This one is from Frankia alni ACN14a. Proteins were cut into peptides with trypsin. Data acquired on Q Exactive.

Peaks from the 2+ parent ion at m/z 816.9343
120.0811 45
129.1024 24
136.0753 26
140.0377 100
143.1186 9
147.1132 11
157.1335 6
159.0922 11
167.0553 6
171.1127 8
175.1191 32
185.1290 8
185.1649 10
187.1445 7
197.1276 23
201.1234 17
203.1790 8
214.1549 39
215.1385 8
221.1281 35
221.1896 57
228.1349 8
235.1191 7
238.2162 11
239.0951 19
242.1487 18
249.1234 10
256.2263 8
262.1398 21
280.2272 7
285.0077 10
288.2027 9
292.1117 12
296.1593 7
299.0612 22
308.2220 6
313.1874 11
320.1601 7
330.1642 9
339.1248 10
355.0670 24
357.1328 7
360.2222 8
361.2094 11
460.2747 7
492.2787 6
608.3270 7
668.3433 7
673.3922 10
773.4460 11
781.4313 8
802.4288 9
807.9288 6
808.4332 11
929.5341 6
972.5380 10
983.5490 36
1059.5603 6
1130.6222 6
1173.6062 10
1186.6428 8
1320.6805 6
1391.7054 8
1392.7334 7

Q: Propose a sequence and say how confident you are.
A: QIAFNSGLEGGVVVDK (0.99)

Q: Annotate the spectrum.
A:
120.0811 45 imm. F
129.1024 24 y1-H2O
136.0753 26 unassigned
140.0377 100 unassigned
143.1186 9 unassigned
147.1132 11 y1
157.1335 6 unassigned
159.0922 11 unassigned
167.0553 6 unassigned
171.1127 8 unassigned
175.1191 32 unassigned
185.1290 8 unassigned
185.1649 10 unassigned
187.1445 7 unassigned
197.1276 23 unassigned
201.1234 17 unassigned
203.1790 8 unassigned
214.1549 39 a2
215.1385 8 unassigned
221.1281 35 unassigned
221.1896 57 unassigned
228.1349 8 unassigned
235.1191 7 unassigned
238.2162 11 unassigned
239.0951 19 unassigned
242.1487 18 b2
249.1234 10 unassigned
256.2263 8 unassigned
262.1398 21 y2
280.2272 7 unassigned
285.0077 10 unassigned
288.2027 9 unassigned
292.1117 12 unassigned
296.1593 7 b3-NH3
299.0612 22 unassigned
308.2220 6 unassigned
313.1874 11 b3
320.1601 7 unassigned
330.1642 9 unassigned
339.1248 10 unassigned
355.0670 24 unassigned
357.1328 7 unassigned
360.2222 8 unassigned
361.2094 11 y3
460.2747 7 y4
492.2787 6 unassigned
608.3270 7 unassigned
668.3433 7 unassigned
673.3922 10 y7
773.4460 11 unassigned
781.4313 8 unassigned
802.4288 9 y8
807.9288 6 precursor-H2O 2+
808.4332 11 precursor-NH3 2+
929.5341 6 unassigned
972.5380 10 y10
983.5490 36 unassigned
1059.5603 6 y11
1130.6222 6 unassigned
1173.6062 10 b12
1186.6428 8 unassigned
1320.6805 6 y13
1391.7054 8 y14
1392.7334 7 unassigned

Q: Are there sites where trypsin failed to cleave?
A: No missed sites.

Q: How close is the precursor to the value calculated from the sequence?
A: The theoretical m/z is 816.9332, which gives an error of +1.3 ppm.